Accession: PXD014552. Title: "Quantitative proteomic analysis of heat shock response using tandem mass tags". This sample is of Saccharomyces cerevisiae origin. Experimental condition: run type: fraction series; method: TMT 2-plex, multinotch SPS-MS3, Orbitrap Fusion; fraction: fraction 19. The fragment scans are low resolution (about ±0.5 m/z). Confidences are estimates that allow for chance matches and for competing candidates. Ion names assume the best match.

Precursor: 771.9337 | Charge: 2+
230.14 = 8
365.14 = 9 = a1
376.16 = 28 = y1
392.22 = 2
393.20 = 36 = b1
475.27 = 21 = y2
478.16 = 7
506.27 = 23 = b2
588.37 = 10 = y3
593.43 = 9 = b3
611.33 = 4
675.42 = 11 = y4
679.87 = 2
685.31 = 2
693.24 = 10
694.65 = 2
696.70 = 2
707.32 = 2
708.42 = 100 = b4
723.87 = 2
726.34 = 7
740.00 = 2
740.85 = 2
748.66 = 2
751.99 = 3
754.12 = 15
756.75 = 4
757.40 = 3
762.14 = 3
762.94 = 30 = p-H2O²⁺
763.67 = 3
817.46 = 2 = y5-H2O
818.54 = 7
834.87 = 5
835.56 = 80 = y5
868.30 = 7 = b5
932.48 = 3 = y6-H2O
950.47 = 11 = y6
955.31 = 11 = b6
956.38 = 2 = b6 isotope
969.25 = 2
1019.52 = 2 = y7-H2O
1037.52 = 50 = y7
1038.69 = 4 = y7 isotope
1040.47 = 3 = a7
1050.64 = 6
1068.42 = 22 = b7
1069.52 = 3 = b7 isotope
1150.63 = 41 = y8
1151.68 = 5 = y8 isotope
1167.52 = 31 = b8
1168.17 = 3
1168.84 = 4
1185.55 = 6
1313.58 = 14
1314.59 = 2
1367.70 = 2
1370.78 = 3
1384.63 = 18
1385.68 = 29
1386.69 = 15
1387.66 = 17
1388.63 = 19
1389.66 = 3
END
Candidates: {"(tmt)-YISDC(cam)SIVK(tmt)": 0.99}
Mods: a TMT 6/10/11-plex tag on the N-terminus, carbamidomethylation on C5 and a TMT 6/10/11-plex tag on K9; Molecular formula: C63[13C]8H117N13[15N]2O20S; Calculated mass: 1541.8529 Da; Precursor error: -0.0 ppm; Share of listed intensity explained: 70%; Bonds covered: 8 of 8; Protein's organism: Saccharomyces cerevisiae